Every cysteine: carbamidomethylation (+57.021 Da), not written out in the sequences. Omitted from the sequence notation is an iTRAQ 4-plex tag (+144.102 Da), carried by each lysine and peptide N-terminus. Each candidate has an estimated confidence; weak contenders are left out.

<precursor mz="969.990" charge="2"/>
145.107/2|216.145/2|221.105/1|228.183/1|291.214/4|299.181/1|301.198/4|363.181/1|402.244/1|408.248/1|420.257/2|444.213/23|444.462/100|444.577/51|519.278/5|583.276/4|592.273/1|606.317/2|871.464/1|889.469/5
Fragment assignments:
| m/z | ion |
|---|---|
| 145.107 | tag ion |
| 216.145 | b1 |
| 291.214 | y1 |
| 299.181 | b2-CH4SO |
| 363.181 | b2 |
| 402.244 | y2-H2O |
| 420.257 | y2 |
| 583.276 | b4-H3PO4 |
| 606.317 | y4 |
| 871.464 | y7-H2O |
| 889.469 | y7 |
Sequence: AM[+15.9949]HT[+79.9663]PKPSVGEEK
Conf.: good
Could also be: none
Explained intensity: 12%
Bond coverage: 6 of 12
Protein: Proliferation marker protein Ki-67 (MKI67, P46013)
Residues: 1295-1307
Taxon: Homo sapiens

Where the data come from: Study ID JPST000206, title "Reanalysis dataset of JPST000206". Taxonomy: Homo sapiens. Sample details: strain: HCT116; material: cells; extract: IMAC phosphopeptide enrichment; itraq mix: metastatic clone (116, 117) and non-metastatic parent clone (114, 115). Proteins were digested with trypsin. Instrument for these spectra: LTQ Orbitrap Velos.